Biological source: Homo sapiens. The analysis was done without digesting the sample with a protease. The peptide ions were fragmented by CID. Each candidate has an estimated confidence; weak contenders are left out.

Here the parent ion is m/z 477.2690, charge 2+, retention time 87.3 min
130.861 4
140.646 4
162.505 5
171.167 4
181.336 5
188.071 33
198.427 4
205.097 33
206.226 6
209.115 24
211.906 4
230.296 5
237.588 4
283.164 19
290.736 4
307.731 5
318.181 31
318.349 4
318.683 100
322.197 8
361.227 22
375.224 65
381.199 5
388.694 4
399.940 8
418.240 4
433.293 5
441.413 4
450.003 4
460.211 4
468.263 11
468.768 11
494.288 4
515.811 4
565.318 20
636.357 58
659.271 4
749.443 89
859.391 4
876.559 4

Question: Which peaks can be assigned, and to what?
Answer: y1 +W (205.097) | y2 +L (318.181) | b3 +RSH (381.199) | b4 +L (494.288) | b5 +A (565.318) | b5++ (283.164) | b6 +A (636.357) | b6++ (318.683) | b7 +L (749.443) | b7++ (375.224) | parent-H2O++ (468.263) | parent-H2O++ 13C (468.768)

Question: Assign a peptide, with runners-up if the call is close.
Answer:
1. RSHLAALW, 95%

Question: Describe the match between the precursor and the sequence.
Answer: Since the calculated m/z is 477.2694, the error works out to -0.9 ppm.

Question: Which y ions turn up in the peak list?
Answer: y1 and y2.

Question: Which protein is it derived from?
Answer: Basigin (BSG, P35613), residues 319 to 326.